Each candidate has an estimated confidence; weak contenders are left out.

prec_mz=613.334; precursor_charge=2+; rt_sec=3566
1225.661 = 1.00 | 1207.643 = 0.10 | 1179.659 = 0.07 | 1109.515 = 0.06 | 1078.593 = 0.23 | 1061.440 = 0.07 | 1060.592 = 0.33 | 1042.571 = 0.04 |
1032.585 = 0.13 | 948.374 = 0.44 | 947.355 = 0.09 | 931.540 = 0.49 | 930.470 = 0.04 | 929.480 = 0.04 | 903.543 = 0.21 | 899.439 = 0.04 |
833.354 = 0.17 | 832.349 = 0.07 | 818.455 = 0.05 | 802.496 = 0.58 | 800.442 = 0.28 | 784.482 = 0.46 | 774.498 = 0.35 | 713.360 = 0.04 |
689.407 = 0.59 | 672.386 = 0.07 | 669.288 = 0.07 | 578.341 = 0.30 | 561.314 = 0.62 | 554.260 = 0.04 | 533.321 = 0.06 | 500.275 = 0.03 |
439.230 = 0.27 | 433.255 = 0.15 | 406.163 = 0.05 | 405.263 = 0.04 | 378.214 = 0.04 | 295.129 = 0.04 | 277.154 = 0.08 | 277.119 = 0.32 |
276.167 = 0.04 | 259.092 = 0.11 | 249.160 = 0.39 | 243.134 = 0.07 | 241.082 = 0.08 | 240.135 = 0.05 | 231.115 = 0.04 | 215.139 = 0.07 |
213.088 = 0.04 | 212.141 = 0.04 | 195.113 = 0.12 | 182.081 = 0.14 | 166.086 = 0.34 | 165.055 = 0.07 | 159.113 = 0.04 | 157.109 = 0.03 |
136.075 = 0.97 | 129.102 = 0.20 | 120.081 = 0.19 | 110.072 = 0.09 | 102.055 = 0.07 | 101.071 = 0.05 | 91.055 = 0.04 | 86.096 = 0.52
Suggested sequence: RYLQKIEEF
Match probability: 0.99
Other contenders: none in contention
Molecular formula: C57H88N14O16
Calculated monoisotopic mass: 1224.6503 Da
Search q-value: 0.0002
From protein: Voltage-gated potassium channel regulatory subunit KCNG1 (KCNG1, Q9UIX4)
Location: 168-176
Species: Homo sapiens
Order not shown by the fragments: R1-L3
Identified fragments: Imm-L/I (86.096), Imm-Q (101.071), Imm-E (102.055), Imm-F (120.081), Imm-Y (136.075), y1 (166.086), int(IE-CO) (215.139), int(EE-H2O) (241.082), int(IE) (243.134), int(EE) (259.092), y2-H2O (277.119), y2 (295.129), a3 (405.263), y3-H2O (406.163), b3 (433.255), int(KIEE) (500.275), a4 (533.321), b4 (561.314), b5-NH3 (672.386), b5 (689.407), a6 (774.498), b6-H2O (784.482), b6 (802.496), a7 (903.543), b7 (931.540), a8 (1032.585), b8-H2O (1042.571), b8 (1060.592), prec (1225.661)
Apparently also in the isolation window: YLDYDDTRY (2+), giving y1 (182.081), b2 (277.154), y3 (439.230), y4 (554.260), y5 (669.288), y6 (832.349)

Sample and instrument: Sample species: Homo sapiens. Sample details: extract: MHC class I immunoprecipitated peptides. No protease digestion was performed before the peptides were measured. Recorded on orbitrap.